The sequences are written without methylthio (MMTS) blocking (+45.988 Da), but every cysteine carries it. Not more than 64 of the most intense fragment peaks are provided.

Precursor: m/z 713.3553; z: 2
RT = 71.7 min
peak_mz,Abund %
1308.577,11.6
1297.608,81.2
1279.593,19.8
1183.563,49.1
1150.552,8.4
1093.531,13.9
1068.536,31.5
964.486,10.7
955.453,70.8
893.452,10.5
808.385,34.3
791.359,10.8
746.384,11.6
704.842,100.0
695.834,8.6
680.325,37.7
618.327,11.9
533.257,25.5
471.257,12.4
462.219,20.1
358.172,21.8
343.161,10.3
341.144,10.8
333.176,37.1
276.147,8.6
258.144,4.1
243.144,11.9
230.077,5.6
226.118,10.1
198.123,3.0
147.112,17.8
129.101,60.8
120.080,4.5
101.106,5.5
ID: KNDLFQFAEGEK
Probability: 99%
Could also be: none in contention
Matched intensity: 96%
Bonds covered: 11 of 11
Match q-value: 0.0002
From protein: Uncharacterized protein (POCTA_138.1.T0090058, A0A8S1SCR8)
Residues whose order the peaks leave open: none
Peaks accounted for: 147.112 = y(1)+, 333.176 = y(3)+, 462.219 = y(4)+, 533.257 = y(5)+, 680.325 = y(6)+, 808.385 = y(7)+, 955.453 = y(8)+, 1068.536 = y(9)+, 1183.563 = y(10)+, 1297.608 = y(11)+, 243.144 = b(2)+, 358.172 = b(3)+, 471.257 = b(4)+, 618.327 = b(5)+, 746.384 = b(6)+, 893.452 = b(7)+, 964.486 = b(8)+, 1093.531 = b(9)+, 1150.552 = b(10)+, 1279.593 = b(11)+, 129.101 = y(1)-H2O+, 258.144 = y(2)-H2O+, 791.359 = y(7)-NH3+, 226.118 = b(2)-NH3+, 341.144 = b(3)-NH3+, 101.106 = a(1)+, 704.842 = prec-NH3++, 230.077 = ND internal, 343.161 = NDL internal, 120.080 = F immonium

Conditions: The sample originates from Paramecium triaurelia. For digestion, trypsin was used. Run on LTQ Orbitrap Elite.